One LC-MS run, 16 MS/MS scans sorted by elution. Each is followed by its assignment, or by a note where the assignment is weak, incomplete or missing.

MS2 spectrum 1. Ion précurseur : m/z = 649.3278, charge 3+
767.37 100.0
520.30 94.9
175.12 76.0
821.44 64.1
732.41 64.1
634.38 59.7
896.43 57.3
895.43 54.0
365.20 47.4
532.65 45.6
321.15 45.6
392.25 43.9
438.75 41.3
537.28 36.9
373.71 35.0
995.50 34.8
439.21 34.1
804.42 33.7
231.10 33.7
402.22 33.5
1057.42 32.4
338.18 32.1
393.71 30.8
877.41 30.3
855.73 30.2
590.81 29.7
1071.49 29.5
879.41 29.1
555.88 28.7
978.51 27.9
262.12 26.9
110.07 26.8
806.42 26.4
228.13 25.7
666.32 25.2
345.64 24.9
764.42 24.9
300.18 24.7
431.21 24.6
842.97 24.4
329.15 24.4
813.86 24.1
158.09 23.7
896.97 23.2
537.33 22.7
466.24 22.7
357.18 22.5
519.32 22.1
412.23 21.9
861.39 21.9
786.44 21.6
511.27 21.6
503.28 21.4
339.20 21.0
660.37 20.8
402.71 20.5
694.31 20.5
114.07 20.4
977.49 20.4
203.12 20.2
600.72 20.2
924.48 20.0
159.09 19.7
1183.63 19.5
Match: (tmtpro)-SQR(cit)SGMVQTEAQYR - 0.90
Formula: C74[13C]7H133N23[15N]2O28S
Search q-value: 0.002
Species: Homo sapiens
Peak assignments:
ion	m/z
y1-NH3	158.09
y1	175.12
internal-VQ	228.13
internal-TE	231.10
y2-NH3	321.15
y2	338.18
b3++	339.20
b4-H2O++	373.71
b1	392.25
b5-H2O++	402.22
b5-NH3++	402.71
y7-H2O++	439.21
y3	466.24
b2-NH3	503.28
b2	520.30
y4	537.28
b3-NH3	660.37
y5	666.32
b4	764.42
y6	767.37
b5-NH3	804.42
b5	821.44
y7-H2O	877.41
y7	895.43
y7 isotope	896.43
y8-NH3	977.49

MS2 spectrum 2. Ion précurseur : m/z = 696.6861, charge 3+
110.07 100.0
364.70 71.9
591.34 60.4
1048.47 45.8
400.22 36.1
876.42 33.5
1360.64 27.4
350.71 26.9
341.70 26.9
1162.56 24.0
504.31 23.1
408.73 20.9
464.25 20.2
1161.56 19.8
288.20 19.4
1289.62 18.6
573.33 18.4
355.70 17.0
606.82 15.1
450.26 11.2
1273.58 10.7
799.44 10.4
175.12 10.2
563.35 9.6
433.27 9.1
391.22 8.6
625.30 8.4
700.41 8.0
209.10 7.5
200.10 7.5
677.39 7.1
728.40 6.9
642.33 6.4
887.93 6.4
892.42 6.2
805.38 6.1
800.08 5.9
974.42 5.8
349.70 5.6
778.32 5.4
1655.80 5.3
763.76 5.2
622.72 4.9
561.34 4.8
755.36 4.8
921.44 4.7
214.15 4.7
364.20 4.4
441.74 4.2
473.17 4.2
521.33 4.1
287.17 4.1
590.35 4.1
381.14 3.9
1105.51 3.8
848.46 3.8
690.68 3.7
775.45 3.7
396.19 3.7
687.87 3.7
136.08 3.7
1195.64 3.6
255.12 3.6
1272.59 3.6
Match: (tmtpro)-QASHAQLGDAYD(-h2o)QEIR - 0.55; (tmtpro)-QASHAQLGDAYDQE(-h2o)IR - 0.35
Species: Homo sapiens
Peak assignments, taking the likeliest candidate:
ion	m/z
imm H	110.07
imm Y	136.08
y1	175.12
internal-AQ	200.10
internal-HA	209.10
y2	288.20
b4-H2O++	355.70
b4++	364.70
b5-H2O++	391.22
b5++	400.22
b1	433.27
b6++	464.25
b2	504.31
a3	563.35
b3-H2O	573.33
b3	591.34
b9++	606.82
y5-NH3	625.30
precursor-H2O+++	690.68
a4	700.41
b4	728.40
b5	799.44
y6	805.38
y7	876.42
b14-NH3++	892.42
y8-NH3	974.42
y9	1048.47
y10	1161.56
y10 isotope	1162.56
y11-NH3	1272.59
y11	1289.62
y12	1360.64

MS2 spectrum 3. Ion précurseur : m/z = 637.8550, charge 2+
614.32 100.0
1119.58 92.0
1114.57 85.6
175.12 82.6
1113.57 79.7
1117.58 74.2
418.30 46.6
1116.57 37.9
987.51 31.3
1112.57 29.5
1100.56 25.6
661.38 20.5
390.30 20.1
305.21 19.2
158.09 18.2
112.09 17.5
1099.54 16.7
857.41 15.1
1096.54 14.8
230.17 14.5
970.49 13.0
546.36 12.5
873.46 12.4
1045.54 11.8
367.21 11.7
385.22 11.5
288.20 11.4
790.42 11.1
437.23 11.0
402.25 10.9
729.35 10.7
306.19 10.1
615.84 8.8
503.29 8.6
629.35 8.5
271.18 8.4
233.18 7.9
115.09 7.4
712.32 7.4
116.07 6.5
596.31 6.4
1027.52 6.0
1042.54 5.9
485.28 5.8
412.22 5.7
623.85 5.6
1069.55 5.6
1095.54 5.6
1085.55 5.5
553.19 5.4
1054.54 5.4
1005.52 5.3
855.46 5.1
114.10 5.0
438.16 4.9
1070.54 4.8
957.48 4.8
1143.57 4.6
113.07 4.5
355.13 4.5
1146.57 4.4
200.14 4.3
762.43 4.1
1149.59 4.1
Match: (tmtpro)-LQDET(-h2o)NLR - 0.85
Formula: C48[13C]7H92N14[15N]2O18
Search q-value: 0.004
Species: Homo sapiens
Peak assignments:
ion	m/z
imm R-NH3	112.09
y1-NH3	158.09
y1	175.12
y2-NH3	271.18
y2	288.20
tag ion	305.21
y3-NH3	385.22
a1	390.30
y3	402.25
b1	418.30
y4	485.28
b2	546.36
y5-H2O	596.31
y5	614.32
precursor-NH3++	629.35
b3	661.38
y6-NH3	712.32
y6	729.35
a4	762.43
b4	790.42
y7	857.41
b5	873.46
b6	987.51

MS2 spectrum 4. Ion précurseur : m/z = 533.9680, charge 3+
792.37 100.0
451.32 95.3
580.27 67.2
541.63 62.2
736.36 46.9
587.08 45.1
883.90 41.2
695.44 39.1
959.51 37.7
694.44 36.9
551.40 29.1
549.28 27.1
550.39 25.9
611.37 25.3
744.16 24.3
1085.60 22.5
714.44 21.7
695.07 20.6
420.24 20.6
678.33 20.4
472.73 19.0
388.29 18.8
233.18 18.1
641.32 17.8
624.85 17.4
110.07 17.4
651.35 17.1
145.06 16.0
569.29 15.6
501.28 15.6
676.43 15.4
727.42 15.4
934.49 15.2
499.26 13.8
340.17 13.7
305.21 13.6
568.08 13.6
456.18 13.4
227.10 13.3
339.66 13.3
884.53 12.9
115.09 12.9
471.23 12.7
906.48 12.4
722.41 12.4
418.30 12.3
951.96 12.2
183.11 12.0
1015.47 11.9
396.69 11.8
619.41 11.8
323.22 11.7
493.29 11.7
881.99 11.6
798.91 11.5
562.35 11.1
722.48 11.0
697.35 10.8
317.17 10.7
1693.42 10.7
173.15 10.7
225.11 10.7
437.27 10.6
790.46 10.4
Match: (tmtpro)-EDENLGSVK(tmtpro) picked at isotope +1 - 0.98
Formula: C56[13C]14H117N13[15N]4O24
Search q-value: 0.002
Species: Homo sapiens
Peak assignments:
ion	m/z
tag ion	305.21
y1	451.32
b2	549.28
y2	550.39
y3-H2O	619.41
y4-H2O	676.43
b3	678.33
y4	694.44
y4 isotope	695.44
b4	792.37

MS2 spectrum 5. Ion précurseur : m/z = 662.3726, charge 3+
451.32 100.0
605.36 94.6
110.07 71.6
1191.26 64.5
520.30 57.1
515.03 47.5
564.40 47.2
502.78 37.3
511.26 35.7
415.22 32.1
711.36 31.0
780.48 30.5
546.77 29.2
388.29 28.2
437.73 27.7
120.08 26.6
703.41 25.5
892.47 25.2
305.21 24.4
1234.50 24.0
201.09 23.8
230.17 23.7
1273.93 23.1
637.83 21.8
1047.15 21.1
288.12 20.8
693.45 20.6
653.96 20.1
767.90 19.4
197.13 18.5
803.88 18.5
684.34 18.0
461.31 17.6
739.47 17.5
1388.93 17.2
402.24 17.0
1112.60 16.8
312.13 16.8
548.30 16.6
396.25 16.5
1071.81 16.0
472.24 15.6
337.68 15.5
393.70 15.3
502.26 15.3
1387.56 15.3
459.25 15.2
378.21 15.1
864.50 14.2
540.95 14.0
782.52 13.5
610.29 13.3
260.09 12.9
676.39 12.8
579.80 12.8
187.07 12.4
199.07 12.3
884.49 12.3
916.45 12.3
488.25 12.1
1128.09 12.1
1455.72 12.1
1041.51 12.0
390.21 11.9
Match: K(tmtpro)GDSEAEALSEIK(tmtpro) - 0.85; (tmtpro)-KGDSEAEALSEIK(tmtpro) - 0.10
Formula: C73[13C]14H147N17[15N]4O30
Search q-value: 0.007
Species: Homo sapiens
Peak assignments, taking the likeliest candidate:
ion	m/z
internal-GDS	260.09
tag ion	305.21
b6-H2O++	437.73
y1	451.32
b7-H2O++	502.26
b7++	511.26
b8++	546.77
y2	564.40
b3	605.36
b10-H2O++	637.83
y3	693.45
b11++	711.36
b12++	767.90
y4	780.48
b6	892.47

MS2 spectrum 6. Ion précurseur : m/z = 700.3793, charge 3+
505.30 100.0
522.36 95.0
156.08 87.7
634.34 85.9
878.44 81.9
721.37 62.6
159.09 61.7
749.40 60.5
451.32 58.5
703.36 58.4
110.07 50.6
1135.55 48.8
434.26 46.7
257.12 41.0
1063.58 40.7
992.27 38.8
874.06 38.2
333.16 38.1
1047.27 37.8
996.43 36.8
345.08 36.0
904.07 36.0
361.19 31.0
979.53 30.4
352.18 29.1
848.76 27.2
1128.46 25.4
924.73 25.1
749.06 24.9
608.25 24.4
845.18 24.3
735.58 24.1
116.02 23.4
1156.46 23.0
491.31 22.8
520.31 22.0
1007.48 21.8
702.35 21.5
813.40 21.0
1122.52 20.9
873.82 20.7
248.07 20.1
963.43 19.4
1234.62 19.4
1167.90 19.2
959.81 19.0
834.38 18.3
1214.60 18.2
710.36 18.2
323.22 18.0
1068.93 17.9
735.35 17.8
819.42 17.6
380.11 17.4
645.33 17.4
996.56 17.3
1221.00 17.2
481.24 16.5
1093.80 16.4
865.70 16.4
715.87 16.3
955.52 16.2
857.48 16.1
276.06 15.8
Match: (tmtpro)-SVEEEEQ(deam)VWRAK(tmtpro) - 0.65; (tmtpro)-SVEEEEQVWRAK(tmtpro) picked at isotope +1 - 0.25
Species: Homo sapiens
Peak assignments, taking the likeliest candidate:
ion	m/z
imm W	159.09
y1	451.32
b2	491.31
y2	522.36
b4	749.40
b5	878.44
b6	1007.48

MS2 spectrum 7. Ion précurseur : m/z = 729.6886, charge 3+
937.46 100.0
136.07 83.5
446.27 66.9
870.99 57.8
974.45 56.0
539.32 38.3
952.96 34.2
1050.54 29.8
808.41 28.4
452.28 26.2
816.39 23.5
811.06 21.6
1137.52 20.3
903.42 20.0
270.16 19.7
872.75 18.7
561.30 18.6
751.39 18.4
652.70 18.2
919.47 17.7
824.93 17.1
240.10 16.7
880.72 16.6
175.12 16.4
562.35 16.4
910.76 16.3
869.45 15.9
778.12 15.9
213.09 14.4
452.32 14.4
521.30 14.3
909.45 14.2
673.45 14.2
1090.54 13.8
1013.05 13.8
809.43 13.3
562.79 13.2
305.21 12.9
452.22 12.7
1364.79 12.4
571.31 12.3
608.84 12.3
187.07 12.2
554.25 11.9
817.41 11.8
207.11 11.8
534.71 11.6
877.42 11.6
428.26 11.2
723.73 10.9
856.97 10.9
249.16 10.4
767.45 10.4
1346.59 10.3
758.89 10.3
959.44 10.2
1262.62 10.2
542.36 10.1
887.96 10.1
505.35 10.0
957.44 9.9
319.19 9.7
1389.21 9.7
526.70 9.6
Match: (tmtpro)-FSPDGELYASGS(-h2o)EDGTLR - 0.60; (tmtpro)-FSPDGELYASGSE(-h2o)DGTLR - 0.25
Species: Homo sapiens
Peak assignments, taking the likeliest candidate:
ion	m/z
imm Y	136.07
y1	175.12
internal-GE	187.07
internal-PD	213.09
tag ion	305.21
y4-H2O	428.26
y4	446.27
y9++	452.22
b1	452.28
b2-H2O	521.30
b2	539.32
y5	561.30
b4	751.39
b5	808.41
y8	816.39
y9	903.42
b6	937.46
y10-NH3	957.44
y10	974.45
b7	1050.54
y11	1137.52

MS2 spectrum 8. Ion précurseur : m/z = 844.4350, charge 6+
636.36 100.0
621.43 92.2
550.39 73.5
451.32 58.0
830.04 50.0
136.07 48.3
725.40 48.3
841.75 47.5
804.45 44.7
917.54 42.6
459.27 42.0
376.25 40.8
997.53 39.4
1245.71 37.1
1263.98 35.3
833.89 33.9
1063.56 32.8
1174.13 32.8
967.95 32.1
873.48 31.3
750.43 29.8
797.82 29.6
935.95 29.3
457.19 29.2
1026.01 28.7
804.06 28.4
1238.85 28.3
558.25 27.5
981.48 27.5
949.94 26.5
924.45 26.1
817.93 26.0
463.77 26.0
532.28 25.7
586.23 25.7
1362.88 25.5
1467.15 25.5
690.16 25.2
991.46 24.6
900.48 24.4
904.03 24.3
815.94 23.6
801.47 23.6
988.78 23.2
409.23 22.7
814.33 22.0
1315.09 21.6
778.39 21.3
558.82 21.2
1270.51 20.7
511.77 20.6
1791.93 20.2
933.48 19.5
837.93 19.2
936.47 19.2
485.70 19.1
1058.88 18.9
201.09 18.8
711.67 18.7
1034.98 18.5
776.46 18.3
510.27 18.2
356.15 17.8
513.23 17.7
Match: (tmtpro)-APYPALQASETPEETEAEPESTSEK(tmtpro)PSDVNTEETSVAVK(tmtpro) picked at isotope +1 - 0.55
Peak assignments:
ion	m/z
imm Y	136.07
internal-PEE	356.15
b1	376.25
y1	451.32
internal-ETPE	457.19
y2	550.39
internal-PEETE	586.23
y3	621.43
b3	636.36
internal-TSEK(tmtpro)	750.43
a5	776.46
b5	804.45
b6	917.54

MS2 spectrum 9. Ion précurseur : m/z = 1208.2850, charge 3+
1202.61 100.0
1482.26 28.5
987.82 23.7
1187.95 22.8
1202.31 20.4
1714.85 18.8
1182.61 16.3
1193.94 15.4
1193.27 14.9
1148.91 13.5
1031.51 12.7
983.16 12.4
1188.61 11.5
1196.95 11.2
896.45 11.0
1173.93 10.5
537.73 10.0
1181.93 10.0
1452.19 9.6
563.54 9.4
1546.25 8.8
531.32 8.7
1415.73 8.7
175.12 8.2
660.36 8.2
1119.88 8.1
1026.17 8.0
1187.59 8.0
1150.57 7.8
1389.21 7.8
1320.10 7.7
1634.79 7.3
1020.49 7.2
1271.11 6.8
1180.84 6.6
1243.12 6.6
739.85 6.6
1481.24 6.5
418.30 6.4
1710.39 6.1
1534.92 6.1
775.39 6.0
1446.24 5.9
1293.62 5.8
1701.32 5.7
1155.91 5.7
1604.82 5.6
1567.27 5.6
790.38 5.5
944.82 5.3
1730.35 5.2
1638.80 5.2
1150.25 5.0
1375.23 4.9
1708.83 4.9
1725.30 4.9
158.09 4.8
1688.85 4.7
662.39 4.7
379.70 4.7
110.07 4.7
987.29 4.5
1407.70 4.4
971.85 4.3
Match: (tmtpro)-LQDETNLRLEAENNLAAYRQEADEATLAR picked at isotope +1 - 0.90
Formula: C146[13C]7H250N44[15N]2O55
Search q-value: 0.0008
Species: Homo sapiens
Peak assignments:
ion	m/z
y1-NH3	158.09
y1	175.12
b1	418.30
y5	531.32
y6	660.36
y7	775.39
y16++	896.45
y26+++	987.82
y27+++	1026.17
y25-H2O++	1407.70
b22-NH3++	1415.73
y26++	1481.24
b24++	1546.25
b27++	1688.85

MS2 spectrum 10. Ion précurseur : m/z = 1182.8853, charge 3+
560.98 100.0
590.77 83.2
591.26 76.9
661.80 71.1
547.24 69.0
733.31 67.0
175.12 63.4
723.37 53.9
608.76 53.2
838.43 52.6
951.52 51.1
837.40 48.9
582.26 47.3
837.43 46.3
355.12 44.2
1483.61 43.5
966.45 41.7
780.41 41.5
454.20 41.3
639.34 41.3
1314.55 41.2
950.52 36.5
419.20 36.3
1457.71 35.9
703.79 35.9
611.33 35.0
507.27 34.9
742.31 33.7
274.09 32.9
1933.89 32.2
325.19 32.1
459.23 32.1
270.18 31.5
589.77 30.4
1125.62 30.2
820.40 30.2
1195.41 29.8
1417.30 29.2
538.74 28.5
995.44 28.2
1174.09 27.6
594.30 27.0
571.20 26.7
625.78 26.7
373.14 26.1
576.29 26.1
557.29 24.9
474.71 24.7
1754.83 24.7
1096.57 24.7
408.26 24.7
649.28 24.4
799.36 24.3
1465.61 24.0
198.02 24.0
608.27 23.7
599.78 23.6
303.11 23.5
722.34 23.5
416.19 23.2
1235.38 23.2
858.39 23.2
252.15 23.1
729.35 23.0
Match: (tmtpro)-DSSQDEQSC(cam)AAIYTTQLDDYLGGSPVQHR picked at isotope +1 - 0.90
Formula: C142[13C]7H230N40[15N]2O56S
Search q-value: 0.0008
Species: Homo sapiens
Peak assignments:
ion	m/z
y1	175.12
internal-C(cam)AA	303.11
internal-QDE-H2O	355.12
internal-QDE	373.14
internal-C(cam)AAI	416.19
b2	507.27
y10++	557.29
b3-H2O	576.29
b3	594.30
y6	723.37
y7	780.41
y8-NH3	820.40
b5	837.40
y8	837.43
y8 isotope	838.43
y9	950.52
y9 isotope	951.52
b6	966.45
y10-NH3	1096.57
b11-H2O	1465.61
b11	1483.61

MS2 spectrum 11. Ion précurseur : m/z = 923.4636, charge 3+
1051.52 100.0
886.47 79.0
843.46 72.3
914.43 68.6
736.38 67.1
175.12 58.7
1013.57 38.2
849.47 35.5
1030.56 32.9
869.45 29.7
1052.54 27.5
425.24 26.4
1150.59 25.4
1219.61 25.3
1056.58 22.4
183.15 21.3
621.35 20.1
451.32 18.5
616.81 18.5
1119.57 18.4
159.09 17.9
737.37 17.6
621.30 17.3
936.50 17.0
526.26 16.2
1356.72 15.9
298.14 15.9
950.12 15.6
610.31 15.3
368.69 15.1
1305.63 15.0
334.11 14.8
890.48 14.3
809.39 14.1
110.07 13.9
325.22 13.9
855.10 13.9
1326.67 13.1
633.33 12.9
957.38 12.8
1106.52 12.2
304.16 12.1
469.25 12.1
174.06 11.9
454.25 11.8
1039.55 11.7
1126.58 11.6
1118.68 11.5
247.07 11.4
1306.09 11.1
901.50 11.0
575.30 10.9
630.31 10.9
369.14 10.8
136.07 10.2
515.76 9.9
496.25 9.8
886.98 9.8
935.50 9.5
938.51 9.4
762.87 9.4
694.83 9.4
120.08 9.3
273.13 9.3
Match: (tmtpro)-STQDLSDVSMDEVGIPLRN(deam)TER picked at isotope +1 - 0.90
Formula: C108[13C]7H192N30[15N]2O44S
Species: Homo sapiens
Peak assignments:
ion	m/z
y1	175.12
y2	304.16
internal-SMD	334.11
b3	621.35
b4	736.38
y14++	809.39
b5	849.47
y7-NH3	869.45
y7	886.47
b6	936.50
y9-NH3	1039.55
b7	1051.52
y9	1056.58
b8	1150.59
b9-H2O	1219.61

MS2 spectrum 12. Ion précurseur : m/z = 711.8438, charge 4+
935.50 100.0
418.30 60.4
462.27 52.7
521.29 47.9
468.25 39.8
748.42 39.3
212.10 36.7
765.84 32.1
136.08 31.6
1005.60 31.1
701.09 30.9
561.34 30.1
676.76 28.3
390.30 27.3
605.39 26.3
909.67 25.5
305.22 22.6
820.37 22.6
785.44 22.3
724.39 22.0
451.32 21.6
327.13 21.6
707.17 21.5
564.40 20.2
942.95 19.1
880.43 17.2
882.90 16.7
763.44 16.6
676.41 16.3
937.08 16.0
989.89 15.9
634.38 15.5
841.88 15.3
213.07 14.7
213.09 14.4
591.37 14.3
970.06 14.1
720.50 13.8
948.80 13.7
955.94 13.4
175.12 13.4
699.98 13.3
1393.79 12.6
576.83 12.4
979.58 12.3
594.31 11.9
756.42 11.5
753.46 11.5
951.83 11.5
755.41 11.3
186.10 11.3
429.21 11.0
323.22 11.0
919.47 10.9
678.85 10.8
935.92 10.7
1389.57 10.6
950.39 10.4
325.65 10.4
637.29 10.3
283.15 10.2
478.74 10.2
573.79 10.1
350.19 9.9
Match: (tmtpro)-TDLNPDNLQGGDDLDPNYVLSSR with a sodium ion in place of a proton (+21.982 Da) (unlocalised) - 0.40
Peak assignments:
ion	m/z
imm Y	136.08
y1	175.12
tag ion	305.22
internal-NPD	327.13
y4	462.27
y8++	468.25
b2	521.29
y5	561.34
y10-NH3++	573.79
b3	634.38
y6	724.39
b4	748.42
y15-H2O++	820.37
y8	935.50
y17++	942.95

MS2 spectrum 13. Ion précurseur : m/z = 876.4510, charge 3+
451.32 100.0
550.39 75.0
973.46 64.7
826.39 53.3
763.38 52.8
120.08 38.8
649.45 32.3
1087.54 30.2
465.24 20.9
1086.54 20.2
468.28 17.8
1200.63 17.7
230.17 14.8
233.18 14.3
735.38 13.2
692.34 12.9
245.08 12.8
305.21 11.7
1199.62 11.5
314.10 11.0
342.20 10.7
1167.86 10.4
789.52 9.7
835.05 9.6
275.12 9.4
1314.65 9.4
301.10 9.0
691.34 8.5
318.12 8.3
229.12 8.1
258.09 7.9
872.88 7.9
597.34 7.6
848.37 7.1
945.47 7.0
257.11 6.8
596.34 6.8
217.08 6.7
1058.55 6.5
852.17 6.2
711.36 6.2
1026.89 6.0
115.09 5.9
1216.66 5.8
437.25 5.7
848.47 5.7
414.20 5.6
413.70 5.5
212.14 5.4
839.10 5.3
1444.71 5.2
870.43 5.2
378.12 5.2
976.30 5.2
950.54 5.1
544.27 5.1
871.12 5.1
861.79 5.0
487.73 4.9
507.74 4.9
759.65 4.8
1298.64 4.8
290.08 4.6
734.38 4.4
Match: (tmtpro)-YQDDFLLDESEC(cam)RVVK(tmtpro) picked at isotope +3 - 0.90
Formula: C103[13C]14H184N24[15N]4O37S
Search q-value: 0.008
Species: Homo sapiens
Peak assignments:
ion	m/z
imm F	120.08
internal-ES	217.08
internal-LD	229.12
internal-DE	245.08
internal-EC(cam)	290.08
tag ion	305.21
internal-LLD	342.20
y1	451.32
b1	468.28
y2	550.39
b2	596.34
b2 isotope	597.34
y3	649.45
b3	711.36
b4	826.39
a5	945.47
b5	973.46
a6	1058.55
b6	1086.54
b6 isotope	1087.54
b7	1199.62
b8	1314.65

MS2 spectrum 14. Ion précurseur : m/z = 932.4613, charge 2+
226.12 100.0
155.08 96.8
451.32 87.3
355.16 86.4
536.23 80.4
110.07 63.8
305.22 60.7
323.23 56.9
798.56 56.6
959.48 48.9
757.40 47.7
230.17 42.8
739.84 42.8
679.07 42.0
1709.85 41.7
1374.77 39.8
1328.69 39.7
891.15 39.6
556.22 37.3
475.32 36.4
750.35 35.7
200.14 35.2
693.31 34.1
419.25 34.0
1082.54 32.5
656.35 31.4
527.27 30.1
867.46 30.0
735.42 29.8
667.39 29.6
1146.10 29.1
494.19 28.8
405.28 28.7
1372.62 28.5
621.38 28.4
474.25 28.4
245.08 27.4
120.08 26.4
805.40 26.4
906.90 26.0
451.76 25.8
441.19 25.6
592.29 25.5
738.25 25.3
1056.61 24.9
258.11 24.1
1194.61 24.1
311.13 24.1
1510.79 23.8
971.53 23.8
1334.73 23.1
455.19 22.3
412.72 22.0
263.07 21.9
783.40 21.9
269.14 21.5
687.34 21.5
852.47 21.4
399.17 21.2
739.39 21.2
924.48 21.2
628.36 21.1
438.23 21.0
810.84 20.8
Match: (tmtpro)-TSYTLTDLEPGAEY - 0.60
Peak assignments:
ion	m/z
tag ion	305.22
y5	536.23
a3	628.36
b3	656.35
b4-H2O	739.39
b4	757.40
b5-H2O	852.47
b6	971.53
b9	1328.69

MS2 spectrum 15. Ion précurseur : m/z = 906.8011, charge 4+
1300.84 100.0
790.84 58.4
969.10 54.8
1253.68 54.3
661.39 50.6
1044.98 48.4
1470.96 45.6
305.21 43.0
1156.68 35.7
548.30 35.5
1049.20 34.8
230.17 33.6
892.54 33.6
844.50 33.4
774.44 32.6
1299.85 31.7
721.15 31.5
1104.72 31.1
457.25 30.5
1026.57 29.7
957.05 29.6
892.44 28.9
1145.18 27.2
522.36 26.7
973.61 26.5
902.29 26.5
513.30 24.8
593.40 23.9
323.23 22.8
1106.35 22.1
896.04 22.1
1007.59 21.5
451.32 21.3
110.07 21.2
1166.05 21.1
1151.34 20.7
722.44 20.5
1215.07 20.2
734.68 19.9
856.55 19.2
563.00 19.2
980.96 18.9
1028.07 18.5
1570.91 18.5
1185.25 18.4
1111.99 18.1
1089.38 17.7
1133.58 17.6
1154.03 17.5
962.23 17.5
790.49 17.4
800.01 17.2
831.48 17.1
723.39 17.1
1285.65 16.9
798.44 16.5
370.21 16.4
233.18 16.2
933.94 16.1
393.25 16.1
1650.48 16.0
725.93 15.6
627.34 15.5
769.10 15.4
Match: (tmtpro)-NELHNLLDK(tmtpro)PQLQGIPVLVLGN(deam)K(tmtpro)R picked at isotope +2 - 0.55; (tmtpro)-NELHNLLDK(tmtpro)PQLQGIPVLVLGNK(tmtpro)R picked at isotope +3 - 0.15
Peak assignments, taking the likeliest candidate:
ion	m/z
imm H	110.07
tag ion	305.21
internal-QLQ	370.21
b2	548.30
b8++	627.34
b3	661.39
y3	722.44
y16+++	790.49
b4	798.44
y12++	800.01
y13++	856.55
y5	892.54
y15++	969.10
y7	1104.72
y16++	1185.25
b8	1253.68
y9	1300.84
y11	1470.96

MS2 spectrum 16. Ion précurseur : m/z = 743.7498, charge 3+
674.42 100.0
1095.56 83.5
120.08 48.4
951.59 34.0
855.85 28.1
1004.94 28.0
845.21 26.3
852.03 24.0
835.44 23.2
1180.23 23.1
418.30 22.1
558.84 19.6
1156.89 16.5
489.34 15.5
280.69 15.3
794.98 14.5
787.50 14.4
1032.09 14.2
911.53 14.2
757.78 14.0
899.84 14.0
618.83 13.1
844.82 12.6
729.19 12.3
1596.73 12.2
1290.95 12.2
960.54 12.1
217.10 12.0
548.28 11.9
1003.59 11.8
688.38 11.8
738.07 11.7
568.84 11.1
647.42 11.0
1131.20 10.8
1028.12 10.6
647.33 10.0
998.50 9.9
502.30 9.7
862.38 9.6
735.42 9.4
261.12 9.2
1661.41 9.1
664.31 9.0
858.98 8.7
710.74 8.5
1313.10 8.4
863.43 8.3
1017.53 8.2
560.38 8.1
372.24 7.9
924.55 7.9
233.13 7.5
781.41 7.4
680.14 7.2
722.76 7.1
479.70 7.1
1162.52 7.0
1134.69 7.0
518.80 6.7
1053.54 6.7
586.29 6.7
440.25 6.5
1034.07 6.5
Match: (tmtpro)-IAANIFSIPYFQQTGVR - 0.99
Formula: C98[13C]7H162N24[15N]2O27
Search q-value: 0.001
Species: Homo sapiens
Peptide ends: one end was not made by the enzyme
Peak assignments:
ion	m/z
imm F	120.08
b1	418.30
b2	489.34
y9++	548.28
b3	560.38
internal-PYFQQ	664.31
b4	674.42
y6	688.38
precursor-NH3+++	738.07
b5	787.50
y7	835.44
y8	998.50
b7-H2O	1003.59
y9	1095.56
b8	1134.69

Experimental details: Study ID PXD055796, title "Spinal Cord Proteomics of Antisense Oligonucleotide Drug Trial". Species: Homo sapiens. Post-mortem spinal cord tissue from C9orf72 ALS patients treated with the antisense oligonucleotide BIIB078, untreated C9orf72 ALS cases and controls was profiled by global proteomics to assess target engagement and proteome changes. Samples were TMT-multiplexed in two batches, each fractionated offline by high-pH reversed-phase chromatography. Experimental condition: run type: fraction series; material: spinal cord tissue; extract: high-pH reversed-phase peptide fraction; fraction: 49. The enzyme used for digestion was trypsin. MS2 spectra: HCD, acquired on Orbitrap Astral.